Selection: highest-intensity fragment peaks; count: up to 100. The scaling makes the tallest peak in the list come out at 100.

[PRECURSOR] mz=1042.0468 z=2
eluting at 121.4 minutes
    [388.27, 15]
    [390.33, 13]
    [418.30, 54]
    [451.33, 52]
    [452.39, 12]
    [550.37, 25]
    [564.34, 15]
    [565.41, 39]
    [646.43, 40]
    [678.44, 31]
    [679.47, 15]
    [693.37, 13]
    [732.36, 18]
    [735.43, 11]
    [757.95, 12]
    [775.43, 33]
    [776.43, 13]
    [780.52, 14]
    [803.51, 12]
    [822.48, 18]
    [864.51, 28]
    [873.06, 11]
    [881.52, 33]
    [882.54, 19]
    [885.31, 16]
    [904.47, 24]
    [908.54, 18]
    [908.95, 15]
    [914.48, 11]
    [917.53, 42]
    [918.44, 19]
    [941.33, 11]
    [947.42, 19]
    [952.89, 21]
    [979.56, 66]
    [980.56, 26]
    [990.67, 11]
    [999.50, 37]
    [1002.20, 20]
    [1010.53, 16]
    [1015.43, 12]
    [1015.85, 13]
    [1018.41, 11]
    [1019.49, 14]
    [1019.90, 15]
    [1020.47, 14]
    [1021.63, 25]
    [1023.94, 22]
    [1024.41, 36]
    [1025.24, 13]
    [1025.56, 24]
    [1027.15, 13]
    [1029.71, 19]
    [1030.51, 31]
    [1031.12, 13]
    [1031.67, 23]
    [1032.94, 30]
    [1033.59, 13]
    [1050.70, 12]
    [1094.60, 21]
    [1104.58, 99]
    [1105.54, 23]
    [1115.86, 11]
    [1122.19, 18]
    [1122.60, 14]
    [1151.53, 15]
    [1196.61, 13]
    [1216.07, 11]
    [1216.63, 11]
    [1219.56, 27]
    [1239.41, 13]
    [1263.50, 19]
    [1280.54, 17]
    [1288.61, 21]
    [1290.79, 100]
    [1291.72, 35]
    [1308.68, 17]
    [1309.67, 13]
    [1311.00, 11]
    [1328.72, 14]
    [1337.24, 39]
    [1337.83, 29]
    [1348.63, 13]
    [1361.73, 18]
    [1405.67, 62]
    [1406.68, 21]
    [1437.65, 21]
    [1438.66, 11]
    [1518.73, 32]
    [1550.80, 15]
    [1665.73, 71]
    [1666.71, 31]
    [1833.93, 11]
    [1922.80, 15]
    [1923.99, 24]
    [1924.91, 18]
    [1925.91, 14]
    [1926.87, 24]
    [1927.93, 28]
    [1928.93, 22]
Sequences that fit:
1) (tmtpro)-IFLGEDAEEEIGTLSR	0.99
Theoretical neutral mass: 2082.0806 Da
Intensity explained: 39%
Bond coverage: 11 of 15
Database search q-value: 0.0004
Explained peaks: 646.43 = y6; 775.43 = y7; 904.47 = y8; 1104.58 = y10; 1219.56 = y11; 1348.63 = y12; 1405.67 = y13; 1518.73 = y14; 1665.73 = y15; 418.30 = b1; 565.41 = b2; 678.44 = b3; 735.43 = b4; 864.51 = b5; 979.56 = b6; 1050.70 = b7; 1308.68 = b9; 1437.65 = b10; 1550.80 = b11; 390.33 = a1; 1032.94 = precursor-H2O^2; 679.47 = b3 iso1; 776.43 = y7 iso1; 980.56 = b6 iso1; 1105.54 = y10 iso1; 1309.67 = b9 iso1; 1406.68 = y13 iso1; 1438.66 = b10 iso1; 1666.71 = y15 iso1

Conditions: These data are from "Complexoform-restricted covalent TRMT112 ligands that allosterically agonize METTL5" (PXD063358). This sample is of Homo sapiens origin. Sample details: strain: Ramos; material: cells; extract: streptavidin enrichment of probe-labelled proteins (protein-directed ABPP); method: TMT multiplex, MS3, Orbitrap; multiplexed conditions: DMSO or competitors FWG-1A, FWG-1B, FWG-2A, FWG-2B (50 µM, 3 h) followed by alkyne probes FWG-3A, FWG-3B, FWG-4A, FWG-4B (10 µM, 1 h); fraction: 05. The digesting enzyme was trypsin. MS2 fragmentation method: CID. Fragment m/z values are accurate only to about 0.5.